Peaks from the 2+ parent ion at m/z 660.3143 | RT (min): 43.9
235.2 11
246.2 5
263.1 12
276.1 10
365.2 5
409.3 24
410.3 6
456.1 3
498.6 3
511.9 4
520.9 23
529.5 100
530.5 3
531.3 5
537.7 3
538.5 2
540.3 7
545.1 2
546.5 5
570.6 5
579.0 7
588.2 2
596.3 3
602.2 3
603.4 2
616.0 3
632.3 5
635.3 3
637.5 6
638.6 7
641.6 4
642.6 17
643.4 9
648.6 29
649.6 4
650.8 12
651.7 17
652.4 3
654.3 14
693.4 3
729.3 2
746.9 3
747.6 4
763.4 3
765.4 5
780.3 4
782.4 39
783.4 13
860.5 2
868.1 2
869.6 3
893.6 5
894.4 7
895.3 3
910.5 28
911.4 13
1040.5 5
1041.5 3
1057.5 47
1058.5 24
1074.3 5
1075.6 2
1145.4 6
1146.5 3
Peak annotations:
mz,ion
246.2,y2
409.3,y3
540.3,y4
654.3,y5
782.4,y6
910.5,y7
1057.5,y8
529.5,y8²⁺
263.1,b2
780.3,b6
765.4,y6-NH3
1040.5,y8-NH3
763.4,b6-NH3
894.4,b7-NH3
235.2,a2
651.7,parent-H2O²⁺
783.4,y6 M+1
895.3,b7-NH3 M+1
1041.5,y8-NH3 M+1
1058.5,y8 M+1
Ranking:
* YVFQQNMYAR - high, 99%
Modifications: none; Theoretical neutral mass: 1318.6128 Da; Share of listed intensity explained: 60%; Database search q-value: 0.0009; Neutral mass: 1318.614 Da; Order taken from the database: Y1-V2, A9-R10

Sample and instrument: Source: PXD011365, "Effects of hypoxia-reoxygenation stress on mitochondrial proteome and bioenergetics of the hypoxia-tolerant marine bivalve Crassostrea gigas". The sample derives from Magallana gigas. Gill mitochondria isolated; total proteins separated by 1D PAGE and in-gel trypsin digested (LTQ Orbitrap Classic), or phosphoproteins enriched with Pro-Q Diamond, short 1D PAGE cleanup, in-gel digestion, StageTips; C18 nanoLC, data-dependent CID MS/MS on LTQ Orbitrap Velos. The protease here was trypsin. Spectra were acquired by CID fragmentation. Fragment masses are of low resolution, good to about 0.5 m/z.